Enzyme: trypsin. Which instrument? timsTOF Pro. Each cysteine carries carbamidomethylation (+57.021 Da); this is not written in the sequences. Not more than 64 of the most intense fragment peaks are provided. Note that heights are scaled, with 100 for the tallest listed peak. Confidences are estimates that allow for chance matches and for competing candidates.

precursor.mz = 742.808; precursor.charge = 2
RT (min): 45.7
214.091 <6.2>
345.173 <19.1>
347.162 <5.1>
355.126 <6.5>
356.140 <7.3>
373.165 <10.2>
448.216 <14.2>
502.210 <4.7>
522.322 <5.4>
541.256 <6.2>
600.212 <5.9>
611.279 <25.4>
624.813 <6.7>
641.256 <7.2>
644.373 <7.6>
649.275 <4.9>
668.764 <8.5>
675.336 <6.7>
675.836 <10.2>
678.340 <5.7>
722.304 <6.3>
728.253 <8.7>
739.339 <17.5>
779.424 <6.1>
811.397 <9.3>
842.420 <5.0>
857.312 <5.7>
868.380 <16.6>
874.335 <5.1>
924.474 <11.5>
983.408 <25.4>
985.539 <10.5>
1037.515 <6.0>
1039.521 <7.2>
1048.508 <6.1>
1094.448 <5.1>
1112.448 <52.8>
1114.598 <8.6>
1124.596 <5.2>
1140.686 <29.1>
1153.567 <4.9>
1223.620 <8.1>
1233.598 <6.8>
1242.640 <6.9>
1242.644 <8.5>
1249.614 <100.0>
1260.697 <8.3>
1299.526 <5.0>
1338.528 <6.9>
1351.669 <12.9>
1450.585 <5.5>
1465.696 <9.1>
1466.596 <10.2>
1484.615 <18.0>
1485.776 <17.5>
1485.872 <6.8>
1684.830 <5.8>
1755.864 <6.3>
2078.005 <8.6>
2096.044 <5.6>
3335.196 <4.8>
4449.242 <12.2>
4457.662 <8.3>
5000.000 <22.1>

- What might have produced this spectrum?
  WWEDEQYTDGR
Reliability: 99%
Not ruled out: none

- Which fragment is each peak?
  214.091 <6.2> ?
345.173 <19.1> a2
347.162 <5.1> ?
355.126 <6.5> ?
356.140 <7.3> ?
373.165 <10.2> b2
448.216 <14.2> y4
502.210 <4.7> b3
522.322 <5.4> ?
541.256 <6.2> ?
600.212 <5.9> ?
611.279 <25.4> y5
624.813 <6.7> ?
641.256 <7.2> y10-NH3 2+
644.373 <7.6> ?
649.275 <4.9> ?
668.764 <8.5> ?
675.336 <6.7> ?
675.836 <10.2> ?
678.340 <5.7> ?
722.304 <6.3> y6-NH3
728.253 <8.7> ?
739.339 <17.5> y6
779.424 <6.1> ?
811.397 <9.3> ?
842.420 <5.0> ?
857.312 <5.7> b6-NH3
868.380 <16.6> y7
874.335 <5.1> b6
924.474 <11.5> ?
983.408 <25.4> y8
985.539 <10.5> ?
1037.515 <6.0> ?
1039.521 <7.2> ?
1048.508 <6.1> ?
1094.448 <5.1> y9-H2O
1112.448 <52.8> y9
1114.598 <8.6> ?
1124.596 <5.2> ?
1140.686 <29.1> ?
1153.567 <4.9> ?
1223.620 <8.1> ?
1233.598 <6.8> ?
1242.640 <6.9> ?
1242.644 <8.5> ?
1249.614 <100.0> ?
1260.697 <8.3> ?
1299.526 <5.0> ?
1338.528 <6.9> ?
1351.669 <12.9> ?
1450.585 <5.5> ?
1465.696 <9.1> ?
1466.596 <10.2> ?
1484.615 <18.0> p
1485.776 <17.5> ?
1485.872 <6.8> ?
1684.830 <5.8> ?
1755.864 <6.3> ?
2078.005 <8.6> ?
2096.044 <5.6> ?
3335.196 <4.8> ?
4449.242 <12.2> ?
4457.662 <8.3> ?
5000.000 <22.1> ?

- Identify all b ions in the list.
  b2, b3 and b6.

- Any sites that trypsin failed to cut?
  The peptide contains none.

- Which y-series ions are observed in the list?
  y4, y5, y6, y7, y8 and y9.

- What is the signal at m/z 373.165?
  Ion: b2. m/z: 373.165. Corresponds to the first 2 residues (WW), charge 1+.